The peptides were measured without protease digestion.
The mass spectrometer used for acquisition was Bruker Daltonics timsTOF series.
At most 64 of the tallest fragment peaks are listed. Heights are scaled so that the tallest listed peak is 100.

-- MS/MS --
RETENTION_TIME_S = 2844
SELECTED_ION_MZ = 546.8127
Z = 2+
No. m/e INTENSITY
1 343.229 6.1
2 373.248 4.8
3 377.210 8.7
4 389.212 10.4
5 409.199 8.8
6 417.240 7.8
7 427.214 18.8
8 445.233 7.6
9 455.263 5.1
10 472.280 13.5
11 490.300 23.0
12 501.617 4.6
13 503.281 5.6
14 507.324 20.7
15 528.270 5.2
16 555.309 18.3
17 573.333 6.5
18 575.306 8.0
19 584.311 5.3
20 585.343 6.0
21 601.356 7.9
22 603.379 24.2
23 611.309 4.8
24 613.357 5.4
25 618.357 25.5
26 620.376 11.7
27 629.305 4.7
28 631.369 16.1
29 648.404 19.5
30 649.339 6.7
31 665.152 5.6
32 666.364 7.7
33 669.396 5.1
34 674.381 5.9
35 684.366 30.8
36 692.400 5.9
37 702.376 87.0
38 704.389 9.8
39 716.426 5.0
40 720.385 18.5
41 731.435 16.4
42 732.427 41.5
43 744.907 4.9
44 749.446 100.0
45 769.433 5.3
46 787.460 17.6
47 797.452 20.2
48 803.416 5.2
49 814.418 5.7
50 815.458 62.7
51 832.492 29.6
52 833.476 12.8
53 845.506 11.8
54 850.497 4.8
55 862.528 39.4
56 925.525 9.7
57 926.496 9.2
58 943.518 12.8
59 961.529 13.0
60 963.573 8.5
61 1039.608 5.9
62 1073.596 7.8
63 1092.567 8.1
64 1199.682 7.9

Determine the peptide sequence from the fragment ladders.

The precursor at m/z 546.8127 with charge 2+ has a neutral mass of 1091.611 Da.

Take water plus a proton (19.018) as the start and read the y series from the C-terminus:
y? 373.248: +354.230 = a stretch of undetermined residues
y? 648.404: +275.156 = a gap, perhaps F + K
y? 749.446: +101.042 = T
y? 862.528: +113.082 = L/I
y? 963.573: +101.045 = T
From the final y ion to the full peptide (MH+): 129.05 = E

b ions read from the N-terminal end; the starting point is a proton (1.007):
b? 445.233: +444.226 = a stretch of undetermined residues
b? 573.333: +128.100 = K
b? 720.385: +147.052 = F
b? 833.476: +113.091 = L/I
b? 961.529: +128.053 = Q
How far from the last b ion to MH+ minus water? 113.08 = L/I

Assigned peptide ETITKFLQL, theoretical mass 1091.623 Da. Caveat: nothing in these steps tells L from I.

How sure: 0.99
Annotation: 343.229 is internal ITK | 373.248 is y3+ | 377.210 is internal TKF | 389.212 is internal FLQ | 417.240 is b7++ | 427.214 is b4-H2O+ | 445.233 is b4+ | 472.280 is b8-H2O++ | 490.300 is internal ITKF | 503.281 is y4-NH3+ | 555.309 is b5-H2O+ | 573.333 is b5+ | 631.369 is y5-NH3+ | 648.404 is y5+ | 692.400 is a6+ | 702.376 is b6-H2O+ | 720.385 is b6+ | 731.435 is y6-H2O+ | 732.427 is y6-NH3+ | 749.446 is y6+ | 815.458 is b7-H2O+ | 833.476 is b7+ | 845.506 is y7-NH3+ | 862.528 is y7+ | 943.518 is b8-H2O+ | 961.529 is b8+ | 963.573 is y8+